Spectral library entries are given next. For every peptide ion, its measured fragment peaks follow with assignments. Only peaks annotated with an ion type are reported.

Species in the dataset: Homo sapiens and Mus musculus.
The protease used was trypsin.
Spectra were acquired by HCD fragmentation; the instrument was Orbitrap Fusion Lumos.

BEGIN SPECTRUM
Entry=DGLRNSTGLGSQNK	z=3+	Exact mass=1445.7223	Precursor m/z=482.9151
533.268 (100) "y5",
801.385 (72) "b8",
703.374 (43) "y7",
476.248 (17) "y4",
646.353 (14) "y6",
261.156 (12) "y2",
643.317 (12) "b6",
143.118 (10) "internal GL-CO",
744.364 (10) "b7",
556.284 (9) "b5",
515.258 (9) "y5-H2O",
783.375 (7) "b8-H2O",
625.305 (7) "b6-H2O",
372.188 (6) "y3-NH3",
773.390 (6) "a8",
637.848 (5) "y12^2",
363.681 (5) "b7-H2O^2",
784.364 (5) "b8-NH3",
389.215 (5) "y3",
392.191 (4) "b8-H2O^2",
581.303 (4) "y11^2",
716.369 (4) "a7",
323.680 (4) "y6^2",
914.469 (4) "b9",
528.290 (4) "a5",
516.244 (4) "y5-NH3",
615.321 (3) "a6",
371.204 (3) "y3-H2O",
685.365 (3) "y7-H2O",
804.421 (3) "y8",
171.113 (3) "internal GL",
442.241 (3) "b4",
313.157 (3) "b6-H2O^2",
244.130 (3) "y2-NH3",
145.061 (3) "a2",
726.353 (3) "b7-H2O",
886.474 (3) "a9",
387.163 (3) "internal GSQN",
441.258 (2) "internal GLRN",
147.113 (2) "y1",
322.162 (2) "b6^2",
173.056 (2) "b2"
END SPECTRUM
Chance of being right: 99%

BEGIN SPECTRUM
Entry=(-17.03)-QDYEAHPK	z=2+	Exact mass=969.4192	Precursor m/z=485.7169
244.166 (100) "y2",
581.305 (55) "y5",
452.262 (54) "y4",
381.224 (22) "y3",
563.294 (21) "y5-H2O",
293.114 (18) "internal YE",
727.269 (18) "b6",
362.135 (16) "a3",
147.113 (15) "y1",
699.274 (14) "a6",
372.688 (13) "y6^2",
226.155 (13) "y2-H2O",
338.147 (13) "internal EAH",
390.130 (12) "b3",
519.173 (11) "b4",
744.369 (10) "y6",
209.104 (10) "internal AH",
265.118 (8) "internal YE-CO",
363.215 (6) "y3-H2O",
227.066 (6) "b2",
235.119 (5) "internal HP",
199.071 (5) "a2",
501.209 (4) "internal YEAH",
320.137 (4) "internal EAH-H2O",
476.710 (4) "precursor-H2O^2",
282.151 (4) "y5-H2O^2",
590.208 (3) "b5",
709.263 (3) "b6-H2O",
501.160 (3) "b4-H2O",
181.109 (3) "internal AH-CO"
END SPECTRUM
Chance of being right: 99%

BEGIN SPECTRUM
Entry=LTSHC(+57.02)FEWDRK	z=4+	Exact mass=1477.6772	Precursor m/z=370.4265
604.321 (100) "y4",
418.241 (59) "y3",
159.092 (47) "imm. W",
225.098 (45) "internal SH",
303.214 (42) "y2",
1040.461 (34) "y7",
733.363 (34) "y5",
589.264 (23) "y8^2",
280.112 (23) "internal C(+57.02)F-CO",
385.129 (23) "internal SHC(+57.02)",
880.431 (22) "y6",
152.111 (21) "y2^2",
298.097 (21) "internal HC(+57.02)",
715.352 (20) "y5-H2O",
161.092 (16) "internal TS-CO",
520.735 (15) "y7^2",
326.146 (13) "internal TSH",
486.177 (12) "internal TSHC(+57.02)",
302.664 (12) "y4^2",
632.780 (11) "y9^2",
294.151 (10) "y6^3",
197.103 (10) "internal SH-CO",
393.179 (10) "y8^3",
308.136 (10) "internal TSH-H2O",
286.188 (9) "y2-NH3",
358.180 (9) "y5-H2O^2",
437.149 (9) "internal C(+57.02)FE",
187.144 (8) "a2",
147.113 (8) "y1",
574.208 (8) "internal HC(+57.02)FE",
532.198 (7) "internal SHC(+57.02)F",
587.255 (7) "internal EWDR",
445.165 (7) "internal HC(+57.02)F",
586.310 (7) "y4-H2O",
401.215 (7) "y3-NH3",
422.190 (7) "y9^3",
1022.450 (6) "y7-H2O",
1023.440 (6) "y7-NH3",
207.088 (6) "internal SH-H2O",
189.087 (6) "internal TS",
308.106 (6) "internal C(+57.02)F"
END SPECTRUM
Chance of being right: 99%

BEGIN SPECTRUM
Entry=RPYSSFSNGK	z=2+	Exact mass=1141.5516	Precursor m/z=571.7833
563.270 (100) "precursor-NH3^2",
562.777 (66) "precursor-H2O^2",
939.430 (63) "b8",
204.134 (54) "y2",
825.388 (49) "b7",
996.452 (49) "b9",
738.356 (44) "b6",
710.362 (28) "a6",
147.113 (28) "y1",
986.456 (24) "y9",
318.177 (22) "y3",
591.289 (18) "b5",
807.378 (16) "b7-H2O",
911.436 (15) "a8",
405.209 (15) "y4",
797.391 (14) "a7",
968.457 (14) "a9",
301.150 (13) "y3-NH3",
388.182 (11) "y4-NH3",
979.428 (10) "b9-NH3",
186.124 (10) "y2-H2O",
534.263 (9) "y5-H2O",
978.438 (7) "b9-H2O",
726.343 (7) "y7",
417.225 (7) "b3",
498.729 (6) "b9^2",
969.432 (6) "y9-NH3"
END SPECTRUM
Chance of being right: 99%